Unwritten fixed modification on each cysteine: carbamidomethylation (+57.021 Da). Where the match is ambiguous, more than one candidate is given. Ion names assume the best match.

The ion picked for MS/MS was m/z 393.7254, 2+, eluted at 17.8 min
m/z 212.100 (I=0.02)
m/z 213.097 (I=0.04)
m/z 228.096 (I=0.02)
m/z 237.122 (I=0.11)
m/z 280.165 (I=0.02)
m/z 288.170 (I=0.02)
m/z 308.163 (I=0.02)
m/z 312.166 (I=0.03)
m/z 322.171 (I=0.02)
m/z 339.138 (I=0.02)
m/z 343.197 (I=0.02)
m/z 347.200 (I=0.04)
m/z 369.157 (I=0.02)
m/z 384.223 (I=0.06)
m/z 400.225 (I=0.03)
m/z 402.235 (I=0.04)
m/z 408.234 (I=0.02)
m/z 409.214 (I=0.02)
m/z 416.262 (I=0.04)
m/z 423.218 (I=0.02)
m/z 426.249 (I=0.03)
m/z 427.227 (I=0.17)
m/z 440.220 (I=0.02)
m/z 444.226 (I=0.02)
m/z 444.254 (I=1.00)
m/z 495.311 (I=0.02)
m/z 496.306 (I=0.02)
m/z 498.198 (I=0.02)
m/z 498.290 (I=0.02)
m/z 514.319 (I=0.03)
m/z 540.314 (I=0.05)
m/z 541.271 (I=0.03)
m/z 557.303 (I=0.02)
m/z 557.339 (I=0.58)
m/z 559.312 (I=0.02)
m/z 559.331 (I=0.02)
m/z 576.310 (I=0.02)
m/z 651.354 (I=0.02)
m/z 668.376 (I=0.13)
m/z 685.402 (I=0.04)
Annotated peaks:
- y3 +TAR, 347.200
- y4 +P, 444.254
- y5 +L, 557.339
- y6 +Q, 685.402
- b3 +TQL, 343.197
- y4-H2O, 426.249
- y4-NH3, 427.227
- y5-NH3, 540.314
- y6-NH3, 668.376
- b2-H2O, 212.100
- b4-NH3, 423.218
Best match: TQLPTAR
Match confidence: 99%
Mods: none; Theoretical neutral mass: 785.4396 Da; Bonds covered: 4 of 6; Source protein: UDP-N-acetylenolpyruvoylglucosamine reductase (murB, B8H085); Residues: 5-11; Species: Caulobacter vibrioides

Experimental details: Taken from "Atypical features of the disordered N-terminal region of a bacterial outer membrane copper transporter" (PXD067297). The sample material stems from Caulobacter vibrioides NA1000. Experimental condition: strain: NA1000; medium: PYE. Digestion protease: trypsin. Mass spectrometer: timsTOF Pro.